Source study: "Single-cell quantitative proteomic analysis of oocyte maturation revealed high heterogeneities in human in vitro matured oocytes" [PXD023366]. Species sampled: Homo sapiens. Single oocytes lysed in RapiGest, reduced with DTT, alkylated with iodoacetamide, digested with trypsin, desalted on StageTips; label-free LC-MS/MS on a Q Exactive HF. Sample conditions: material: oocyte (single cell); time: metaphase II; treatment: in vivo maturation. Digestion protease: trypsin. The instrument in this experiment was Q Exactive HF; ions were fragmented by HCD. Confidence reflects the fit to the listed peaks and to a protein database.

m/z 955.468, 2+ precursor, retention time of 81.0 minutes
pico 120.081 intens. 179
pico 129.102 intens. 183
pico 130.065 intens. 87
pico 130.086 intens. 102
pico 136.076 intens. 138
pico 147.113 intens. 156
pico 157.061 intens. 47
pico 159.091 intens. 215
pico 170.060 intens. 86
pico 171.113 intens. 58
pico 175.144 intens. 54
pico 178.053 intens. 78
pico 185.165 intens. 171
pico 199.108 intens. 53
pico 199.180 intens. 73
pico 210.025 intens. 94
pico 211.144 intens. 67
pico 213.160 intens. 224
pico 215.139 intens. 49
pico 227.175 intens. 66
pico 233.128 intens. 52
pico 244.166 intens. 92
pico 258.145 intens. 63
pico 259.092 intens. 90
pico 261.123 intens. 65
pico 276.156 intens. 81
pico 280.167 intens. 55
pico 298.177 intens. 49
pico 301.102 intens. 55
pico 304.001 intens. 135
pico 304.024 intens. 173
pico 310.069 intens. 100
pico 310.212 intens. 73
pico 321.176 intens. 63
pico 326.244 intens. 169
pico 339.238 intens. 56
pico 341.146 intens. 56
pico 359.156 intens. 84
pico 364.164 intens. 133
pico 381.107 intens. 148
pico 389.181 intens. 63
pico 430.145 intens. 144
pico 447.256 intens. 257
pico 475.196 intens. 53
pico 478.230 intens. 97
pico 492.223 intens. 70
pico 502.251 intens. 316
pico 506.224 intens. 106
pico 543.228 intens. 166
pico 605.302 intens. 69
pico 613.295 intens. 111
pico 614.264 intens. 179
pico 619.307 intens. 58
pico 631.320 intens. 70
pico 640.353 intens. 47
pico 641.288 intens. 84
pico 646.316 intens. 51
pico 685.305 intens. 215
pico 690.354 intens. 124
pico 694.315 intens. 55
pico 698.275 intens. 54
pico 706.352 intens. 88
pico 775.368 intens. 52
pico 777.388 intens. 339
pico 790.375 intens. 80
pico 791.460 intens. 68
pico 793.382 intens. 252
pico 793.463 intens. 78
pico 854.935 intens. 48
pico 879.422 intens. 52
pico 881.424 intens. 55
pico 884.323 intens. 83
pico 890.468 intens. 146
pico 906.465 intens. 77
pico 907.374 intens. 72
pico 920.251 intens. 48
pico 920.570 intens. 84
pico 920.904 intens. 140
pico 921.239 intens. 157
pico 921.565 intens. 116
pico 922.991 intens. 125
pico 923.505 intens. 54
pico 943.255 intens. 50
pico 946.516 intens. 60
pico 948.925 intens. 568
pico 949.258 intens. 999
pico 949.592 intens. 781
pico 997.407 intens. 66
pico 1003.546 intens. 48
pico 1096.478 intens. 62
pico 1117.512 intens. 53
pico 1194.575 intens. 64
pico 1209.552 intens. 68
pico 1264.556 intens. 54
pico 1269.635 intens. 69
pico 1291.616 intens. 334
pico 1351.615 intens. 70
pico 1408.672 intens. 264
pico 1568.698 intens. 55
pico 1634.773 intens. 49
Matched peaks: {"147.113": "y1 +K", "276.156": "y2 +E", "502.251": "y4 +PE", "1194.575": "y10", "1291.616": "y11 +P", "646.316": "y11++", "359.156": "b4", "506.224": "b5 +F", "619.307": "b6 +L", "1408.672": "b13", "1634.773": "b15 +PE", "129.102": "y1-H2O", "130.086": "y1-NH3", "258.145": "y2-H2O", "341.146": "b4-H2O", "478.230": "a5", "120.081": "immonium F"}
Candidate sequences:
1. SDVGFLPPFPTLDPEEK and a sodium ion in place of a proton (+21.982 Da), position not fixed by the fragments (0.40)